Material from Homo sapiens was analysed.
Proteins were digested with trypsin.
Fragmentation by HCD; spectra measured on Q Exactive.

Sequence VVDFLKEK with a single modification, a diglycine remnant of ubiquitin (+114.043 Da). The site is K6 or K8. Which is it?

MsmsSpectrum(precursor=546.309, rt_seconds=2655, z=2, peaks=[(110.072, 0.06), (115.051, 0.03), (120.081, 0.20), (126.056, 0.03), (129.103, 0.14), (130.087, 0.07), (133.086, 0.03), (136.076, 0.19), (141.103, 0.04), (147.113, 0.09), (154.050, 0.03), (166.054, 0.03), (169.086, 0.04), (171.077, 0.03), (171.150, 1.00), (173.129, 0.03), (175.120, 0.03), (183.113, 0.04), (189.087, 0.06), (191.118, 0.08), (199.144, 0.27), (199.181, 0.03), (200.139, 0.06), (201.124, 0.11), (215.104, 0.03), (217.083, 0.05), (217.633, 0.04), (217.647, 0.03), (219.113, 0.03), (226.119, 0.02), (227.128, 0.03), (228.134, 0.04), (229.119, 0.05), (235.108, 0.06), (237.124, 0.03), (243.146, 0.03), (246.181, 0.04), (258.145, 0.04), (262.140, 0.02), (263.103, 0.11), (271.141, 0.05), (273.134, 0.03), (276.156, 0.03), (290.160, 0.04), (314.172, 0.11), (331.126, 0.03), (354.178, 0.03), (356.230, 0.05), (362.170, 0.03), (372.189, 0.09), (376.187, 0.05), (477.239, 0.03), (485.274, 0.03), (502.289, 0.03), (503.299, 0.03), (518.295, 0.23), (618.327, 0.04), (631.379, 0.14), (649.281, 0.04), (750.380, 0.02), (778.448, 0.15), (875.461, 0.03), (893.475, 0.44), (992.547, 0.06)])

K6 is the modified position, so the peptide reads VVDFLK(+114.04)EK. y1 at 147.113 and y2 at 276.156: consistent with K6, not with K8.

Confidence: 99%
Fragment annotation: 120.081 [imm. F], 129.103 [y1-H2O], 130.087 [y1-NH3], 147.113 [y1], 171.150 [a2], 199.144 [b2], 215.104 [int. VD], 235.108 [int. DF-CO], 258.145 [y2-H2O], 263.103 [int. DF], 276.156 [y2], 314.172 [b3], 354.178 [int. K(+114.04)E-H2O], 356.230 [int. LK(+114.04)], 362.170 [int. VDF], 372.189 [int. K(+114.04)E], 376.187 [int. DFL], 485.274 [int. LK(+114.04)E], 503.299 [int. FLK(+114.04)], 518.295 [y3], 618.327 [int. DFLK(+114.04)], 631.379 [y4], 778.448 [y5], 875.461 [y6-H2O], 893.475 [y6], 992.547 [y7]